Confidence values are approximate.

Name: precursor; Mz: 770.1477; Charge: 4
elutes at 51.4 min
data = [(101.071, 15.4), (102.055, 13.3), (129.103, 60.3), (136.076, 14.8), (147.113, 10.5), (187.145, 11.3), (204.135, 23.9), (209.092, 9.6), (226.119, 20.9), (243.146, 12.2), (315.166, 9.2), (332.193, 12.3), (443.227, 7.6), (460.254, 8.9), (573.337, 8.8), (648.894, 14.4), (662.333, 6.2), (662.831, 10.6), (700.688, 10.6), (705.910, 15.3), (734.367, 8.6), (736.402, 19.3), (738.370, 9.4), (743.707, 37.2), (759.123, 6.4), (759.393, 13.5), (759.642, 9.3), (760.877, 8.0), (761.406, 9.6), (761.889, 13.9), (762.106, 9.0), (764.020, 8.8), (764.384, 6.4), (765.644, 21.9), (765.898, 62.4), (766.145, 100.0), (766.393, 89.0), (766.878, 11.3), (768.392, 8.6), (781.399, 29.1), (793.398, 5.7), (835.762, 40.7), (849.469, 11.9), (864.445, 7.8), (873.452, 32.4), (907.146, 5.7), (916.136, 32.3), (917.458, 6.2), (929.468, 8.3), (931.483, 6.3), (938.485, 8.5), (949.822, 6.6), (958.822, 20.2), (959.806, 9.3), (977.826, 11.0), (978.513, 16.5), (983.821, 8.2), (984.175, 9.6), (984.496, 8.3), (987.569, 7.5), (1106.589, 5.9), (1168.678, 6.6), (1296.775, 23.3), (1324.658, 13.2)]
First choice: C[+57.0215]TLNRNALRRPSYTNGPQEIYIQQGK
Probability: 90%
Modifications: carbamidomethylation on C1
Elemental formula: C131H213N43O41S
Theoretical neutral mass: 3076.5625 Da
Matched intensity: 70%
Cleavages seen: 10 of 25
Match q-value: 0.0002
Observed mass: 3076.562 Da
What each peak is: {"101.071": "immonium Q", "102.055": "immonium E", "129.103": "y1-H2O", "136.076": "immonium Y", "147.113": "y1", "204.135": "y2", "226.119": "int(PQ)", "315.166": "y3-NH3", "332.193": "y3", "443.227": "y4-NH3", "460.254": "y4", "573.337": "y5", "700.688": "b18^3+", "736.402": "y6", "738.370": "y13^2+", "743.707": "b19^3+", "765.644": "parent-H2O^4+", "765.898": "parent-NH3^4+", "766.145": "parent-NH3^4+ isotope", "766.393": "parent-NH3^4+ 2nd isotope", "781.399": "b20^3+", "793.398": "b13-NH3^2+", "835.762": "b21^3+", "873.452": "b22^3+", "916.136": "b23^3+", "929.468": "b16-NH3^2+", "958.822": "b24^3+", "977.826": "b25^3+", "978.513": "y8", "1106.589": "y9"}

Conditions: Sample details: material: tempeh; extract: SDS lysate, S-Trap tryptic peptides. Digestion was done with trypsin. Which instrument and fragmentation? Orbitrap Exploris 480 and HCD.